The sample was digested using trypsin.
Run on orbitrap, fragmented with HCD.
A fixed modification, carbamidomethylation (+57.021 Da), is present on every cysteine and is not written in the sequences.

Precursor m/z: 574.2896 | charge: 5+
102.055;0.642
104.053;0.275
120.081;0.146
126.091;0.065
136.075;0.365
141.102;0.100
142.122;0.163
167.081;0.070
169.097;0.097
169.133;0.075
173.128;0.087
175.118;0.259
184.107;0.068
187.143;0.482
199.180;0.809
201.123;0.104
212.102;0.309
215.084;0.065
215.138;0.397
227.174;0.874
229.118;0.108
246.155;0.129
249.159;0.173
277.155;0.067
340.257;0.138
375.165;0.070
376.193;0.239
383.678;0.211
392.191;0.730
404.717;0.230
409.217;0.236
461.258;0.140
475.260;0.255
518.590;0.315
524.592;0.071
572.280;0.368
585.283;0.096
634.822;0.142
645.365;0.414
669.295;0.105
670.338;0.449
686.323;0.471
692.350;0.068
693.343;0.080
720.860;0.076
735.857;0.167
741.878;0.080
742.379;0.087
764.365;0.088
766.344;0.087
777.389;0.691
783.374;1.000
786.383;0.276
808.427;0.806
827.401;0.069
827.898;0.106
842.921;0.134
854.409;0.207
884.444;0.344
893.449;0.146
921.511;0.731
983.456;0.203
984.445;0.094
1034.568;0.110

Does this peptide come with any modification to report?
No.

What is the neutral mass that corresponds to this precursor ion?
Neutral mass = 5 × (m/z − 1.00728) = 2866.412 Da.

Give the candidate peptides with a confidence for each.
ITPAGLKESHPHDVAMTVEAPNYYAR, 99%

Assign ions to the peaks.
ion	m/z
imm E	102.055
imm M	104.053
imm Y	136.075
y1	175.118
a2	187.143
b2	215.138
y2	246.155
internal PNY	375.165
y6-NH3++	383.678
y6++	392.191
y3	409.217
y4	572.280
y5-NH3	669.295
y5	686.323
b13++	692.350
b14++	741.878
b14++ 13C	742.379
y6-NH3	766.344
y6	783.374
b16++	842.921
y7	854.409
b17-H2O++	884.444
b17++	893.449
y8	983.456
b10	1034.568